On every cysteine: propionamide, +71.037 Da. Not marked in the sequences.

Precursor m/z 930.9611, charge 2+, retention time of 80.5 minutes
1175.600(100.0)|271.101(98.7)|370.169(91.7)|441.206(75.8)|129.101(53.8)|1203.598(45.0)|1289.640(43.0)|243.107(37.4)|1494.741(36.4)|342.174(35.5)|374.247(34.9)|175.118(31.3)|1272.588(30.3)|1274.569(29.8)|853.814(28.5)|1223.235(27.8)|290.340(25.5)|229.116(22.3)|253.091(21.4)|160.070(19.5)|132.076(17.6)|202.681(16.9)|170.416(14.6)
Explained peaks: 175.118 (y1); 374.247 (y3); 1175.600 (y10); 1289.640 (y11); 271.101 (b2); 370.169 (b3); 441.206 (b4); 253.091 (b2-18); 243.107 (a2); 342.174 (a3)
Candidate peptides: {"[Formyl]-NQVAMNPNNTIFDAKR": 0.35}

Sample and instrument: Biological source: Acyrthosiphon pisum. The protease here was trypsin. MS/MS acquired on Q Exactive.